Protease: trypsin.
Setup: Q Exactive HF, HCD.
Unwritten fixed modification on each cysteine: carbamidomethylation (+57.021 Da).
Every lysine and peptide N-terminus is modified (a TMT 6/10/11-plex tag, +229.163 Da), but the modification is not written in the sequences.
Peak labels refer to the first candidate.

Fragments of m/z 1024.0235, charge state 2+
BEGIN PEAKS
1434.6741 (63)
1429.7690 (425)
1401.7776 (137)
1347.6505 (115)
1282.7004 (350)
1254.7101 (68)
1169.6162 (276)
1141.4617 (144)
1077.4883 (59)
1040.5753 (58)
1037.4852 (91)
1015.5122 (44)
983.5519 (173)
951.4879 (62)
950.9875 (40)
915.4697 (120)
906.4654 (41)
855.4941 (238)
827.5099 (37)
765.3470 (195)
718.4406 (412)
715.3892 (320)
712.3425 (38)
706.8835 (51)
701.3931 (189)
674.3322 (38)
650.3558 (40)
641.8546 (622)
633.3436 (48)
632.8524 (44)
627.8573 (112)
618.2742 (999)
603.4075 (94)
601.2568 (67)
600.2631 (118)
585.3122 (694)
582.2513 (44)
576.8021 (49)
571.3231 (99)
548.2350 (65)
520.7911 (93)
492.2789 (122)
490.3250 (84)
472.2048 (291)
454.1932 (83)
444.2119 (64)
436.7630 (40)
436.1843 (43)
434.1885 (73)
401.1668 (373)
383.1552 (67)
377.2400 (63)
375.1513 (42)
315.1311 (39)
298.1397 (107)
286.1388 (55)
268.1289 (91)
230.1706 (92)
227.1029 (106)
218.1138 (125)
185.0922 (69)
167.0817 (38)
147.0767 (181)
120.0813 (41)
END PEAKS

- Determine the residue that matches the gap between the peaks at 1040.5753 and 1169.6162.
  The separation is 129.0409, consistent with glutamate (E) at residue mass 129.0426.

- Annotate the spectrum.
  y1 147.08; y2 218.11; y4 434.19; y6 618.27; y7 765.35; b1 377.24; b2 490.33; b3 603.41; b4 718.44; b5 855.49; b6 983.55; b7 1040.58; b8 1169.62; b8++ 585.31; b9 1282.70; b9++ 641.85; b10 1429.77; b10++ 715.39; b14++ 915.47; b15++ 950.99; y3-H2O 315.13; y6-H2O 600.26; b8-NH3++ 576.80; b9-H2O++ 632.85; b9-NH3++ 633.34; b14-H2O++ 906.47; a9 1254.71; a10 1401.78; prec-NH3++ 1015.51; internal PS-H2O 167.08; internal PS 185.09; internal PST-H2O 268.13; internal PST 286.14; internal STDA 375.15; internal PSTD 401.17; internal PSTDA 472.20; immonium F 120.08; whole tag 230.17; b15++ isotope 951.49

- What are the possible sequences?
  {"FLLDHQGELFPSTDAQ": 0.99}

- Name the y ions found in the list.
  y1, y2, y4, y6 and y7.

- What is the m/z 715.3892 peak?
  m/z: 715.3892 | Ion: b10++ | Description: the first 10 residues (FLLDHQGELF), charge 2+